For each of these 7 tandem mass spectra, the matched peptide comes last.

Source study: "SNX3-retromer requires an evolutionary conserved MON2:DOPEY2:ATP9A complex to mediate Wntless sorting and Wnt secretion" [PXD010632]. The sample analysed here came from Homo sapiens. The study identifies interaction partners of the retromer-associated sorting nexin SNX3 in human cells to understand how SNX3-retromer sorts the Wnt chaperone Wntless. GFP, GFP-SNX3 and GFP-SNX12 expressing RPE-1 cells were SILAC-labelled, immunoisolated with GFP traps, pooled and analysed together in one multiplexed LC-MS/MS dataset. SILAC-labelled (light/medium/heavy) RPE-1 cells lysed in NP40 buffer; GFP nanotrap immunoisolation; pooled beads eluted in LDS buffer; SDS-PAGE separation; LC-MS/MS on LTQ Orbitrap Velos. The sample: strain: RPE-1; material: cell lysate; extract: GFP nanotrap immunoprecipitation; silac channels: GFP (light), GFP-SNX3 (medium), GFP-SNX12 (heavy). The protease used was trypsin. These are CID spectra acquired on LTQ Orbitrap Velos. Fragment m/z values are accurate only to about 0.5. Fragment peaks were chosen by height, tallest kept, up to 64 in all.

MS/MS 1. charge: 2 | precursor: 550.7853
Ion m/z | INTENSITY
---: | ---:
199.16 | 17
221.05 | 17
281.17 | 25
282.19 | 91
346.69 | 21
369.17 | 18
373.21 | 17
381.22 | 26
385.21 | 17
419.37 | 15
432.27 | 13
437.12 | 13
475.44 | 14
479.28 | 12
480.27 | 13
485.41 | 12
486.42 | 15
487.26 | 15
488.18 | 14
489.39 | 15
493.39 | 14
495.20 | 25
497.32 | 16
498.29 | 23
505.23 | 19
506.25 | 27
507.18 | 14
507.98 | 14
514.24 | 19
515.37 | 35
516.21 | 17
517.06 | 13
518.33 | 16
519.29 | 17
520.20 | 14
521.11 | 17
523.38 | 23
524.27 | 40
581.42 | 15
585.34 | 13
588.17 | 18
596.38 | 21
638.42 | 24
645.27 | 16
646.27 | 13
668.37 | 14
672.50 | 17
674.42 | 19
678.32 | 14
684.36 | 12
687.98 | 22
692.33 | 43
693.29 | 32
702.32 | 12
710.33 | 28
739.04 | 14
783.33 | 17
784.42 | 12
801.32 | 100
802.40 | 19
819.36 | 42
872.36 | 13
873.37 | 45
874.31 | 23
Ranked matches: {"LLTQM[Oxidation]ESEK[Label:13C(6)]": "fairly confident"}
Error: +3.1 ppm
Protein's organism: Homo sapiens
Neutral mass: 1099.556 Da
Residues whose order the peaks leave open: L1-Q4, E8-K9
Fragment annotation: 199.16 a2+, 282.19 y2+, 369.17 y3+, 498.29 y4+, 645.27 y5+, 801.32 b7-H2O+, 802.40 b7-H2O+ M+1, 819.36 b7+

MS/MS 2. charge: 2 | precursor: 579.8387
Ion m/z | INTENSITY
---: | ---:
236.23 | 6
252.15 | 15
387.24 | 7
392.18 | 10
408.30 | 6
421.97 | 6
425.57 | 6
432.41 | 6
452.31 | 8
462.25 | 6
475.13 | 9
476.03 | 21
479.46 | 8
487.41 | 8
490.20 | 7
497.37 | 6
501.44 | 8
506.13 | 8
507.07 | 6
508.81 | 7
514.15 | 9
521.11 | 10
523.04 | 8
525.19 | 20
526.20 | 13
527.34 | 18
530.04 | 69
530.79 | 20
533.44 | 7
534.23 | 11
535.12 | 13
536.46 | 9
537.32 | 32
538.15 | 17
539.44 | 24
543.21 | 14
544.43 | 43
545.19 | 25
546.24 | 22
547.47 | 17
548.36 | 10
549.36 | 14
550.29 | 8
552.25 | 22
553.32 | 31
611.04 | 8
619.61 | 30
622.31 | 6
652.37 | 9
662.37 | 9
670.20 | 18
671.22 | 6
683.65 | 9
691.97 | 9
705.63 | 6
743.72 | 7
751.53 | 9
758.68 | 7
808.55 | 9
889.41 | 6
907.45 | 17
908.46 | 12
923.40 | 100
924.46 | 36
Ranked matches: {"VK[Label:13C(6)15N(2)]GDVDVSVPK[Label:13C(6)15N(2)]": "confident"}
Error: +0.1 ppm
Protein's organism: Homo sapiens
Neutral mass: 1157.663 Da
Residues whose order the peaks leave open: G3-D4, V7-S8, P10-K11
Fragment annotation: 236.23 b2+, 252.15 y2+, 408.30 b4+, 462.25 y9++, 490.20 b5-NH3+, 530.04 y10++, 537.32 y5+, 622.31 b6+, 652.37 y6+, 751.53 y7+, 808.55 b8+, 889.41 b9-H2O+, 907.45 b9+, 908.46 b9+ M+1, 923.40 y9+, 924.46 y9+ M+1

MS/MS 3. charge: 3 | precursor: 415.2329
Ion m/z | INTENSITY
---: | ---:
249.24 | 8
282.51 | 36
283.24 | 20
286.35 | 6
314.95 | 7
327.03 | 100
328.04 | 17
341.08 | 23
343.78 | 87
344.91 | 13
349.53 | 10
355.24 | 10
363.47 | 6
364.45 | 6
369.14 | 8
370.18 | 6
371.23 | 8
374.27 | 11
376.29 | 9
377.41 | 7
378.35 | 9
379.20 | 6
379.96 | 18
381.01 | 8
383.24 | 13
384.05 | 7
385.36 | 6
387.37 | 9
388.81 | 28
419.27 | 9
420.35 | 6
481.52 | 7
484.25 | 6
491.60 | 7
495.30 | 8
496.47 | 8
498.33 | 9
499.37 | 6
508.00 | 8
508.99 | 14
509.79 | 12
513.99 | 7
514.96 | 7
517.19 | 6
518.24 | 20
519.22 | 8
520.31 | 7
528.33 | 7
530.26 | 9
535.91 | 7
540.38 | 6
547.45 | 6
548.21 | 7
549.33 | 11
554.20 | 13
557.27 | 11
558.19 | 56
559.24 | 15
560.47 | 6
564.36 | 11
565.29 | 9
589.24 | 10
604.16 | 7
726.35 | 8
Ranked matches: {"YLR[Label:13C(6)15N(4)]DPAVHPR[Label:13C(6)15N(4)]": "confident"}
Error: +2.6 ppm
Protein's organism: Homo sapiens
Neutral mass: 1242.677 Da
Residues whose order the peaks leave open: Y1-L2, R3-D4, H8-R10
Fragment annotation: 343.78 y6++, 419.27 y3+, 484.25 y8++, 518.24 y4+, 519.22 y4+ M+1, 530.26 b9++ or a4+, 558.19 b4+, 559.24 b4+ M+1, 589.24 y5+, 726.35 b6+

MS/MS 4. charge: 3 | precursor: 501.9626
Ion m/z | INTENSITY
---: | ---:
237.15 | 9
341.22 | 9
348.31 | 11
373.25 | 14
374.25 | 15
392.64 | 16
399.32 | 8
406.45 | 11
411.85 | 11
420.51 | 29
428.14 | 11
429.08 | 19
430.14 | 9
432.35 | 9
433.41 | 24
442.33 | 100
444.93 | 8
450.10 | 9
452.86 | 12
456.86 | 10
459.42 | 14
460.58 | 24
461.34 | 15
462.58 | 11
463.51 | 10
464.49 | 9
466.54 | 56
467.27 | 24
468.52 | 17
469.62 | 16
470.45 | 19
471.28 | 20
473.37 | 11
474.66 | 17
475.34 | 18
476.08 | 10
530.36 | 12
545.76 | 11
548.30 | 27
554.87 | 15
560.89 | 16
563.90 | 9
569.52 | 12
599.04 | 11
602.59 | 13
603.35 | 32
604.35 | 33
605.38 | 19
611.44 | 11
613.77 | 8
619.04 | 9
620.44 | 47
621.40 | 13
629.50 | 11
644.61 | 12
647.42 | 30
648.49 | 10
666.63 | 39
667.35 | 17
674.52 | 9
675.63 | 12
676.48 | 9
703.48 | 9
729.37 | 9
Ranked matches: {"QK[Label:13C(6)15N(2)]LQDVHVAEGK[Label:13C(6)15N(2)]K[Label:13C(6)15N(2)]": "confident"}
Error: +1.9 ppm
Protein's organism: Homo sapiens
Neutral mass: 1502.866 Da
Residues whose order the peaks leave open: Q1-K2, Q4-D5, V6-H7, A9-E10, G11-K12
Fragment annotation: 237.15 a2+, 348.31 y3+, 442.33 y8++, 548.30 y5+, 563.90 y10++, 603.35 b5-H2O+, 604.35 b5-NH3+, 620.44 y11++, 647.42 y6+, 648.49 y6+ M+1, 666.63 b12-H2O++, 675.63 b12++

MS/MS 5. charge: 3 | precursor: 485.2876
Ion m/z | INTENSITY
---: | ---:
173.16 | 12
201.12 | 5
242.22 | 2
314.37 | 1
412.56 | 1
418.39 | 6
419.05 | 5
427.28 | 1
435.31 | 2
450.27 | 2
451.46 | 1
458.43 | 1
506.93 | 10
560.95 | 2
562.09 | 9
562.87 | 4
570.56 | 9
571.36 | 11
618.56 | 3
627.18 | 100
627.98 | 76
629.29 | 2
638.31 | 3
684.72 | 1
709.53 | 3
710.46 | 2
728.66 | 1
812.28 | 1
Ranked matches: {"SIIQSAQQDSIK[Label:2H(4)]K[Label:2H(4)]": "confident"}
Error: +1.5 ppm
Protein's organism: Homo sapiens
Neutral mass: 1452.841 Da
Residues whose order the peaks leave open: S1-I2, S5-K13
Fragment annotation: 173.16 a2+, 201.12 b2+, 506.93 y9++, 562.09 y10-H2O++, 570.56 y10++, 618.56 y11-H2O++, 627.18 y11++, 709.53 y6-NH3+, 710.46 y6-NH3+ M+1

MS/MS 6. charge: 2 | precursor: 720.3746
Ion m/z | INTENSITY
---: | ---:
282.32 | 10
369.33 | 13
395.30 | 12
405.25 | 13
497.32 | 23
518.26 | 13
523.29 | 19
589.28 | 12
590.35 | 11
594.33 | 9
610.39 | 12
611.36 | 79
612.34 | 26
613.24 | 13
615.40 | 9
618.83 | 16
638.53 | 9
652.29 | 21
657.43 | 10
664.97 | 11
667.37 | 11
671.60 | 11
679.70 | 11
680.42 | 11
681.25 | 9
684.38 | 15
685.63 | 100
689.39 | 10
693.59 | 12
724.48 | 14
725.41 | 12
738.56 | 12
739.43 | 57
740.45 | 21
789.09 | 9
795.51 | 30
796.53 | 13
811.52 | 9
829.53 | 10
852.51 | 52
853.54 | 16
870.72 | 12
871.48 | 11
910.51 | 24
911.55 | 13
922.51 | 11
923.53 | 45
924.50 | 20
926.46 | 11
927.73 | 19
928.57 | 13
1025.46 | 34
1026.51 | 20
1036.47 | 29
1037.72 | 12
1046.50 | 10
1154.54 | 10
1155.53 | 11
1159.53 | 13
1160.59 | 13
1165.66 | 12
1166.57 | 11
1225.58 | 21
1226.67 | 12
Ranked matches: {"LTAEDDALNQIAR[Label:13C(6)15N(4)]": "confident"}
Error: +3.8 ppm
Protein's organism: Homo sapiens
Neutral mass: 1438.735 Da
Residues whose order the peaks leave open: L1-T2, I11-R13
Fragment annotation: 369.33 y3+, 497.32 y4+, 594.33 y5-NH3+, 611.36 y5+, 612.34 y5+ M+1, 724.48 y6+, 795.51 y7+, 796.53 y7+ M+1, 829.53 b8+, 910.51 y8+, 911.55 y8+ M+1, 926.46 b9-NH3+, 1025.46 y9+, 1026.51 y9+ M+1, 1154.54 y10+, 1225.58 y11+, 1226.67 y11+ M+1

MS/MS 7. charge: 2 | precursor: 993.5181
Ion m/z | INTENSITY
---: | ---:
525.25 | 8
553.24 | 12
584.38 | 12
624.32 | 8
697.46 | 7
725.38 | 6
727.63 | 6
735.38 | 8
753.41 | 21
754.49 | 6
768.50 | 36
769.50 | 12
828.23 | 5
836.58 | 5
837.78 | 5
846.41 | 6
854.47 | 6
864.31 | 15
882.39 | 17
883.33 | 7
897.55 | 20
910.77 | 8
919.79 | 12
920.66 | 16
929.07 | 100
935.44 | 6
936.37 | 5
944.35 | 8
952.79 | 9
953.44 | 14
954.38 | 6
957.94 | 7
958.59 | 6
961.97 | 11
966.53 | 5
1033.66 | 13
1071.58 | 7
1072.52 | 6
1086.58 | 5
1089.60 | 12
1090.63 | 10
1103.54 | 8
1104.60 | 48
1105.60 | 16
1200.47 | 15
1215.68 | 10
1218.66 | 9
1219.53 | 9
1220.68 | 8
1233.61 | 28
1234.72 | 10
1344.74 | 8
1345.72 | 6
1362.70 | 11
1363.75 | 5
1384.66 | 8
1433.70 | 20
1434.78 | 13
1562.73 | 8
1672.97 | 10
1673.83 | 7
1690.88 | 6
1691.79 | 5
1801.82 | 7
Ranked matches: {"ER[Label:13C(6)15N(4)]QEAEEAK[Label:13C(6)15N(2)]EALLQASR[Label:13C(6)15N(4)]": "confident"}
Error: +2.2 ppm
Protein's organism: Homo sapiens
Neutral mass: 1985.022 Da
Residues whose order the peaks leave open: L13-S16
Fragment annotation: 525.25 a4+, 553.24 b4+, 584.38 y5+, 624.32 b5+, 697.46 y6+, 725.38 a6+, 735.38 b6-H2O+, 753.41 b6+, 754.49 b6+ M+1, 768.50 y7+, 769.50 y7+ M+1, 854.47 a7+, 864.31 b7-H2O+, 882.39 b7+, 883.33 b7+ M+1, 897.55 y8+, 929.07 y16++, 935.44 b8-H2O+, 953.44 b8+, 954.38 b8+ M+1, 1033.66 y9+, 1071.58 b9-H2O+, 1086.58 y10-H2O+, 1089.60 b9+, 1090.63 b9+ M+1, 1104.60 y10+, 1105.60 y10+ M+1, 1215.68 y11-H2O+, 1218.66 b10+, 1219.53 b10+ M+1, 1233.61 y11+, 1234.72 y11+ M+1, 1344.74 y12-H2O+, 1362.70 y12+, 1363.75 y12+ M+1, 1384.66 b12-H2O+, 1433.70 y13+, 1434.78 y13+ M+1, 1562.73 y14+, 1672.97 y15-H2O+, 1690.88 y15+, 1691.79 y15+ M+1, 1801.82 b16+